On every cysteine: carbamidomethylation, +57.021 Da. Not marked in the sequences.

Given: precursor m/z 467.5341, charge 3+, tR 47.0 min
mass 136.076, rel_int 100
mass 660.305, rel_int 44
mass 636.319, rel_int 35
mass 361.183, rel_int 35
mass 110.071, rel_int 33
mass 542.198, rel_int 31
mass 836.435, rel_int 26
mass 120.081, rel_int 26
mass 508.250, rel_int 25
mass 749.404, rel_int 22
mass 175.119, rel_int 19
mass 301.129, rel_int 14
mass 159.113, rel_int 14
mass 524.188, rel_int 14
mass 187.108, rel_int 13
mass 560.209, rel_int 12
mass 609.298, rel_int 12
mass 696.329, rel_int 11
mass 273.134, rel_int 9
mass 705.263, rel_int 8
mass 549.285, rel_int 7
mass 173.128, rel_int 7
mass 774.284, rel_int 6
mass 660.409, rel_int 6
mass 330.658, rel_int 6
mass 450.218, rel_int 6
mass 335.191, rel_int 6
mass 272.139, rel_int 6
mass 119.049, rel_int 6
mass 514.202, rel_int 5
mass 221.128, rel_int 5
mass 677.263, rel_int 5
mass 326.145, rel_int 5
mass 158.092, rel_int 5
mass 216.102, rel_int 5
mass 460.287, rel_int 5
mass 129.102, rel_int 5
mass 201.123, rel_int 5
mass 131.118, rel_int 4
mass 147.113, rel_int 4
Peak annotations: 136.08 = imm. Y | 361.18 = y3 | 110.07 = imm. H | 542.20 = b5 | 120.08 = imm. F | 508.25 = y4 | 175.12 = y1 | 301.13 = b2 | 524.19 = b5-H2O | 609.30 = y5 | 696.33 = y6 | 273.13 = a2 | 705.26 = b6 | 774.28 = b7-H2O | 514.20 = a5 | 677.26 = a6 | 158.09 = y1-NH3
Possible peptides:
1. HYD[Dehydrated]GSYSTFGER | tentative, 55%
2. HYDGS[Dehydrated]YSTFGER | speculative, 30%
Protein match: Alpha-2-macroglobulin (A2M, P01023)
Position in protein: 1020-1031
Precursor neutral mass: 1399.580 Da

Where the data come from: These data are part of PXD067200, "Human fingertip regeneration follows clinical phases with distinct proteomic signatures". organism=Homo sapiens. For digestion, trypsin was used. The instrument in this experiment was Q Exactive HF.